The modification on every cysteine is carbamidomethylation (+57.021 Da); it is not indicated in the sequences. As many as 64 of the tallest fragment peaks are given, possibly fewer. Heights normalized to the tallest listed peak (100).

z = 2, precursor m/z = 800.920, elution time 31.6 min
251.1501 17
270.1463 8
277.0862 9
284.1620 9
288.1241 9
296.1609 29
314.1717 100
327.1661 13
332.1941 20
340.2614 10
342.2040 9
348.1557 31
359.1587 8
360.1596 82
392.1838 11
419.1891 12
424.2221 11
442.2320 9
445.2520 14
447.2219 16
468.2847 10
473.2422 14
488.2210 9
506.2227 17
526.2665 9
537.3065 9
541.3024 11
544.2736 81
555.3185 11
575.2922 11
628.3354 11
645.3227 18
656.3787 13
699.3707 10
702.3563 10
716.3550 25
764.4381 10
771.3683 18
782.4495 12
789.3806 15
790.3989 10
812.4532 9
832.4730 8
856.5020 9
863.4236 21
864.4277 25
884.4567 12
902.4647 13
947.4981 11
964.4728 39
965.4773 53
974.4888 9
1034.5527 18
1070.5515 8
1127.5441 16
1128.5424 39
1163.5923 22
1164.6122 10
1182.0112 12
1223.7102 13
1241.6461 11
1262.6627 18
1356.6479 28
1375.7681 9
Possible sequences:
1) AFEASPSVIASVGAPTP - 0.90
Modifications: none
Elemental formula: C72H113N17O24
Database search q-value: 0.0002
From protein: Serine/threonine protein kinase (MXAN_6570, Q1CY31)
Observed mass: 1599.825 Da
Termini: one end was not made by the enzyme
Residues the ladder does not order: A1-E3, P6-V8, G13-A14, P15-P17
Fragment annotation:
251.1501 17 <?>
270.1463 8 <int(APT)>
277.0862 9 <?>
284.1620 9 <int(PSV)>
288.1241 9 <?>
296.1609 29 <y3-H2O>
314.1717 100 <y3>
327.1661 13 <int(GAPT)>
332.1941 20 <?>
340.2614 10 <?>
342.2040 9 <?>
348.1557 31 <b3>
359.1587 8 <?>
360.1596 82 <?>
392.1838 11 <?>
419.1891 12 <b4>
424.2221 11 <y5-H2O>
442.2320 9 <y5>
445.2520 14 <?>
447.2219 16 <?>
468.2847 10 <int(PSVIA)>
473.2422 14 <?>
488.2210 9 <b5-H2O>
506.2227 17 <b5>
526.2665 9 <?>
537.3065 9 <?>
541.3024 11 <y6>
544.2736 81 <?>
555.3185 11 <int(PSVIAS)>
575.2922 11 <?>
628.3354 11 <y7>
645.3227 18 <?>
656.3787 13 <?>
699.3707 10 <y8>
702.3563 10 <?>
716.3550 25 <?>
764.4381 10 <?>
771.3683 18 <b8-H2O>
782.4495 12 <?>
789.3806 15 <b8>
790.3989 10 <?>
812.4532 9 <y9>
832.4730 8 <?>
856.5020 9 <?>
863.4236 21 <?>
864.4277 25 <?>
884.4567 12 <b9-H2O>
902.4647 13 <b9>
947.4981 11 <?>
964.4728 39 <?>
965.4773 53 <?>
974.4888 9 <?>
1034.5527 18 <?>
1070.5515 8 <?>
1127.5441 16 <?>
1128.5424 39 <?>
1163.5923 22 <?>
1164.6122 10 <?>
1182.0112 12 <?>
1223.7102 13 <?>
1241.6461 11 <?>
1262.6627 18 <?>
1356.6479 28 <?>
1375.7681 9 <?>

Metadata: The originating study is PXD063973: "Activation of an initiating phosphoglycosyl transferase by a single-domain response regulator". Sampled organism(s): Myxococcus xanthus DK 1622. Sample details: strain: DK1622 background; material: cells. Digest: trypsin. Data were collected with HCD fragmentation on Orbitrap Exploris 480.